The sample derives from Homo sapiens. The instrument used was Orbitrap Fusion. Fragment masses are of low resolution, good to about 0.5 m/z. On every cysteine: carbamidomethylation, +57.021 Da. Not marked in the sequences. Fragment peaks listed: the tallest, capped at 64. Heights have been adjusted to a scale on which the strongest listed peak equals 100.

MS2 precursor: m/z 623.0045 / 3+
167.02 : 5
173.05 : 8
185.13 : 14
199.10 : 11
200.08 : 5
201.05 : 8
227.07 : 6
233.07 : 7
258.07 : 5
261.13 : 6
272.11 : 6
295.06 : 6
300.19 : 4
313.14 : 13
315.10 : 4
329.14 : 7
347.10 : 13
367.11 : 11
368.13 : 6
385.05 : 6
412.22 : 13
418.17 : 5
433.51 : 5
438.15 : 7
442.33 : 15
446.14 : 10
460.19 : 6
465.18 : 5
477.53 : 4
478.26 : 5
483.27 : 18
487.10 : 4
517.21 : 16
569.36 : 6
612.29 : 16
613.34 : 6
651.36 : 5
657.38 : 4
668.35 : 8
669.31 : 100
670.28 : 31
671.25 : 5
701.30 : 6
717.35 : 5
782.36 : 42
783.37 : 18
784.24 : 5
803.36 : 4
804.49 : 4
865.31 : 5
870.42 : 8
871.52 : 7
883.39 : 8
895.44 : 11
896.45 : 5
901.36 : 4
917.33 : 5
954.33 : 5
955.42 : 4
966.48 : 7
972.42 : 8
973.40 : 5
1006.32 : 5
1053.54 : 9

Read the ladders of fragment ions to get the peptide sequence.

Given a precursor m/z of 623.0045 and a charge of 3+, the neutral mass equals 1865.992 Da.

The y ladder begins at 19.018 (water plus a proton) and is read from the C-terminus:
y ion 185.13: +166.11 = an unread stretch
y ion 313.14: +128.01 = a gap (could be K/Q, or A + G, in either order)
y ion 412.22: +99.08 = V
y ion 483.27: +71.05 = A
y ion 612.29: +129.02 = E
y ion 669.31: +57.02 = G
y ion 782.36: +113.05 = L/I
y ion 895.44: +113.08 = L/I
y ion 966.48: +71.04 = A
y ion 1053.54: +87.06 = S
The gap from the last y ion to the whole peptide (MH+) is 813.46, which corresponds to an unread stretch

b series, N-terminal residue first, counted from a proton (1.007):
b ion 347.10: +346.09 = a gap (could be C(+57.02) + W, in either order)
b ion 446.14: +99.04 = V
b ion 517.21: +71.07 = A
b ion 701.30: +184.09 = a gap (could be A + L/I, or P + S, in either order)
b ion 901.36: +200.06 = a gap (could be A + E, or L/I + S, or T + V, in either order)
b ion 972.42: +71.06 = A

Across the two ladders, b 701.30 to the complement of y 1053.54: 113.17 = L/I

These singly charged ions give only part of the sequence: [346.09]VA[184.09]LSALLGEAV[128.01][166.11]. Leu and Ile weigh the same, so both are written L.

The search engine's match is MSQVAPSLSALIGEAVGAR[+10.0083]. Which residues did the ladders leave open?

MSQ weighs 346.131, for the gap of 346.09.
PS weighs 184.085, for the gap of 184.09.
GA weighs 128.059, for the gap of 128.01.
R[+10.0083] weighs 166.109, for the gap of 166.11.
Whole peptide: calculated 1865.991 Da, measured 1865.992.

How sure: very strong
Ions assigned: {"y1-H2O": 167.02, "y1": 185.13, "b2-H2O": 201.05, "y3": 313.14, "b3-H2O": 329.14, "b3": 347.10, "y4": 412.22, "a4": 418.17, "b9-H2O^2": 442.33, "b4": 446.14, "y5": 483.27, "b5": 517.21, "y6": 612.29, "y6 iso1": 613.34, "y7-H2O": 651.36, "y7": 669.31, "y7 iso1": 670.28, "b7": 701.30, "y8": 782.36, "y8 iso1": 783.37, "b9-H2O": 883.39, "y9": 895.44, "y9 iso1": 896.45, "b9": 901.36, "y10": 966.48, "b10": 972.42, "b10 iso1": 973.40, "y11": 1053.54}